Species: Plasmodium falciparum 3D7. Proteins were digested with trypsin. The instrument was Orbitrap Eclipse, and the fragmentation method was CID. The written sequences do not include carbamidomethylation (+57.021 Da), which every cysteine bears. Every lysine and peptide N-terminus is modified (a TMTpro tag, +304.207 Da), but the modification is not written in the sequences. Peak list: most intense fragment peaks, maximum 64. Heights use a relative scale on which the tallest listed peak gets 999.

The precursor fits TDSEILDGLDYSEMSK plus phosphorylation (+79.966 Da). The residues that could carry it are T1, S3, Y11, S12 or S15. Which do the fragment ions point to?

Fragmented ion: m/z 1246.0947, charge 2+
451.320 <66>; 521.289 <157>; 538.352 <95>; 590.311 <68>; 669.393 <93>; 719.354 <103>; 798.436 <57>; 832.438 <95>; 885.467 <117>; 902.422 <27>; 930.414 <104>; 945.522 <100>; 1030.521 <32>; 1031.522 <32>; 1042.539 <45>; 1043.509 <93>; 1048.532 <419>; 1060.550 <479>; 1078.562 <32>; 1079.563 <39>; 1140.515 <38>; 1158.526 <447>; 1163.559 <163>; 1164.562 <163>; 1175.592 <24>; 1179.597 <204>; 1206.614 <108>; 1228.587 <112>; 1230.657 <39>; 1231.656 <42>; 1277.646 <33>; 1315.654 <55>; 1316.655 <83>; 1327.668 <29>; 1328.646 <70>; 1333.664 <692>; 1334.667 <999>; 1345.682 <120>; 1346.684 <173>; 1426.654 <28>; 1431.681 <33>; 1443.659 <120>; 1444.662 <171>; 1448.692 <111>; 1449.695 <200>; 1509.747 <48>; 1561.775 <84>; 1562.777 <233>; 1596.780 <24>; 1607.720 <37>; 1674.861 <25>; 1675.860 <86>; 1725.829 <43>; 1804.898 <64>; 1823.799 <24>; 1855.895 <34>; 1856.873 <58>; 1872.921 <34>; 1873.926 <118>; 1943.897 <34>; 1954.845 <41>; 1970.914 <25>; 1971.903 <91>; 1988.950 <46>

The modification resides on S3; written in full, TDS(ph)EILDGLDYSEMSK. The assignment to S3 agrees with b2 at 521.289 and y14 at 1970.914, while the assignment to T1 does not. Modification at S3 explains y6 at 1048.532, b7 at 1158.526 and y9 at 1333.664; modification at Y11 does not. The evidence from y6 at 1048.532, b7 at 1158.526 and y9 at 1333.664 fits S3 and not S12.

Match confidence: 0.99
Peak annotations: [(451.320, "y1"), (538.352, "y2"), (669.393, "y3"), (798.436, "y4"), (885.467, "y5"), (1048.532, "y6"), (1163.559, "y7"), (1333.664, "y9"), (1448.692, "y10"), (1561.775, "y11"), (1674.861, "y12"), (1970.914, "y14"), (521.289, "b2"), (930.414, "b5"), (1043.509, "b6"), (1158.526, "b7"), (1443.659, "b10"), (1030.521, "y6-H2O"), (1315.654, "y9-H2O"), (1872.921, "y14-H3PO4"), (590.311, "b3-H3PO4"), (719.354, "b4-H3PO4"), (832.438, "b5-H3PO4"), (945.522, "b6-H3PO4"), (1060.550, "b7-H3PO4"), (1140.515, "b7-H2O"), (1230.657, "b9-H3PO4"), (1345.682, "b10-H3PO4"), (902.422, "a5"), (1031.522, "y6-H2O isotope"), (1164.562, "y7 isotope"), (1231.656, "b9-H3PO4 isotope"), (1316.655, "y9-H2O isotope"), (1334.667, "y9 isotope"), (1346.684, "b10-H3PO4 isotope"), (1444.662, "b10 isotope")]